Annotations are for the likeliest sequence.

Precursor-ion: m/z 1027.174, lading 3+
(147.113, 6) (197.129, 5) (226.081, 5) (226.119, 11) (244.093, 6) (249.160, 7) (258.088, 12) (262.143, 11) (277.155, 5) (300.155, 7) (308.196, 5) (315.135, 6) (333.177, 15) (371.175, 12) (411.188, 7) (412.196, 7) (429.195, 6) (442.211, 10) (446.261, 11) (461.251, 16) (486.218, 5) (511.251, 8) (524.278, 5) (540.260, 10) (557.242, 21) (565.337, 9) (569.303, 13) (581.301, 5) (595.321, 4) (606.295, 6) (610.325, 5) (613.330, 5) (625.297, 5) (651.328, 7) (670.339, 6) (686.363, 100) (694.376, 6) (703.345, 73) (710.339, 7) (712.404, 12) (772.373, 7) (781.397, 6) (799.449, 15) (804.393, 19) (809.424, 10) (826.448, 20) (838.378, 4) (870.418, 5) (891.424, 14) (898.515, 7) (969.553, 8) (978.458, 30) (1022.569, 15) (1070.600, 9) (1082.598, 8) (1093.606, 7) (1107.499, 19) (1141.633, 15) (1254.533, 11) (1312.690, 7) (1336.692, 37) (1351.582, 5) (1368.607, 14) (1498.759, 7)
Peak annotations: y6 (703.345); b13 (1336.692); y9 (978.458); int. PC(+57.02)LAD (557.242); b8 (826.448); y10 (1107.499); y7 (804.393); b10 (1022.569); y3 (333.177); y12 (1368.607); y8 (891.424); b7 (712.404); int. PC(+57.02)L (371.175); y4 (446.261); y2 (262.143); b8-17 (809.424); int. PC(+57.02)LA (442.211); b6 (565.337); int. PVANE (511.251); b11 (1093.606); int. YL-28 (249.160); int. LAD (300.155); int. NE (244.093); y1 (147.113); y5 (606.295); int. YL (277.155); int. PVANEV (610.325); int. NE-18 (226.081); y12-17 (1351.582); int. PV (197.129); int. PPI (308.196)
Best match: VTGPPIFNPVANEVYLNFESSTPC(+57.02)LADK
Estimated probability: 0.99
Lower-ranked matches: none close
Formula: C139H211N33O44S; Calculated monoisotopic mass: 3078.5008 Da; Bonds covered: 17 of 27; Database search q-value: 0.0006; Precursor neutral mass: 3078.500 Da; Residues the ladder does not order: V1-I6, P9-V10, N12-E13, V14-L16, N17-F18

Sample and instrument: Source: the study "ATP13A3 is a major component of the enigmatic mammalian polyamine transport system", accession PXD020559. The sample was sourced from Cricetulus griseus. Sample conditions: strain: CHO cells; material: cells; extract: membrane fraction. Cleavage enzyme: trypsin. The data come from Q Exactive HF. These are deconvoluted peaks, so an ion of higher charge, the precursor included, can appear at its 1+ m/z.